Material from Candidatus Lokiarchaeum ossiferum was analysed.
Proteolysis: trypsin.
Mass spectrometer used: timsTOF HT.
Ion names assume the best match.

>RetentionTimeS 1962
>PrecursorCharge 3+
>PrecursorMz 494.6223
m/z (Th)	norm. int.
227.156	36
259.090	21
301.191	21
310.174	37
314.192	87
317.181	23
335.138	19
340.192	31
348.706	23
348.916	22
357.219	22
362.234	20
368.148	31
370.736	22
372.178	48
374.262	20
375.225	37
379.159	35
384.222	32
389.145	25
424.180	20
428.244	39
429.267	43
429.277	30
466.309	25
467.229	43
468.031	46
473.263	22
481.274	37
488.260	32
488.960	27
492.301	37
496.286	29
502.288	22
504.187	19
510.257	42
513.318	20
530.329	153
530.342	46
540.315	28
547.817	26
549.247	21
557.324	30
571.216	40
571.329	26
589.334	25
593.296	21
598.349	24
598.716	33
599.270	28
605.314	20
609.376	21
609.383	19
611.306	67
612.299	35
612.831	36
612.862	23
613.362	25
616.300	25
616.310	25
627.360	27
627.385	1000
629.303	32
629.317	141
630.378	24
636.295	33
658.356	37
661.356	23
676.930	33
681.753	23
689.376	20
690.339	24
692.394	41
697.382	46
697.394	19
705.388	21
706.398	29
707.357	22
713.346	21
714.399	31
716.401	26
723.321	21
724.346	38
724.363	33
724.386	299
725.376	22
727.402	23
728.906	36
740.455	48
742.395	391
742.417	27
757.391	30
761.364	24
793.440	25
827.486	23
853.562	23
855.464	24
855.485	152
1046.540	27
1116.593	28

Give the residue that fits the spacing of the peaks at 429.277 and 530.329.
The match is threonine (T): gap 101.052, residue mass 101.048.

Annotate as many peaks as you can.
y4 429.277, y5 530.329, y6 627.385, y6^2 314.192, y7 740.455, y7^2 370.736, y8 853.562, y11^2 612.862, b5 629.317, b6 742.395, b7 855.485, b7^2 428.244, y6-18 609.376, y10-17^2 547.817, b5-18 611.306, b5-17 612.299, b6-18 724.386, b6-17 725.376, a6 714.399, a7 827.486, EE internal 259.090, LEE internal 372.178, TGPK internal 384.222, PTGPK internal 481.274, y11^2 iso1 613.362

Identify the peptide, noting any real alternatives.
EKLEEILPTGPKK, high, 99%

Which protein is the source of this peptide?
50S ribosomal protein L24 (NEF87_003557, A0ABY6HY79), residues 127 to 139.